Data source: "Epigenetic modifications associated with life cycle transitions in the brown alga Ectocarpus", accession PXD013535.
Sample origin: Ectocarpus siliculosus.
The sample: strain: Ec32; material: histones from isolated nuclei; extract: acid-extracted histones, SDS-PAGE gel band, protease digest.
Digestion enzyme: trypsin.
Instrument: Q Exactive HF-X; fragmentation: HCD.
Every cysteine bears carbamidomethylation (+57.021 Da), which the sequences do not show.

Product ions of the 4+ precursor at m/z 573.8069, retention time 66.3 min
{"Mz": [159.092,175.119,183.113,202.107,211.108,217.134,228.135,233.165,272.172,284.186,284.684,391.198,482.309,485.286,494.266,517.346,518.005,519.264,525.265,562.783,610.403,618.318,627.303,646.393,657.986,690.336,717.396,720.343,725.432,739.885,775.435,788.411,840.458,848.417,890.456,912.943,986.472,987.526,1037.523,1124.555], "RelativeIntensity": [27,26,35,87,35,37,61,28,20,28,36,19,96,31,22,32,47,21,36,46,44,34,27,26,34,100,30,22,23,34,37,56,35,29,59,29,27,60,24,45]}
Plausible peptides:
1. VQFKDVPSGSFLFDDKPLPR	secure, 99%
PTMs: none
Molecular formula: C107H162N26O30
Bond coverage: 10 of 19
Protein: Glucose-6-phosphate 1-dehydrogenase (G6PDH, D7FLD0)
Location: 380-399
Organism: Ectocarpus siliculosus
Matched peaks: {"175.119": "y1", "272.172": "y2", "482.309": "y4", "610.403": "y5", "725.432": "y6", "840.458": "y7", "987.526": "y8", "494.266": "y8 2+", "739.885": "y13 2+", "788.411": "y14 2+", "228.135": "b2", "717.396": "b6", "211.108": "b2-NH3", "485.286": "b4-H2O", "391.198": "int FKD"}
Probable co-eluting peptide: INPFEKQWESFDEETKLR, charge 4, m/z 574.79; its peaks: y4 517.346, y5 646.393, y6 775.435, y7 890.456, y8 1037.523, y9 1124.555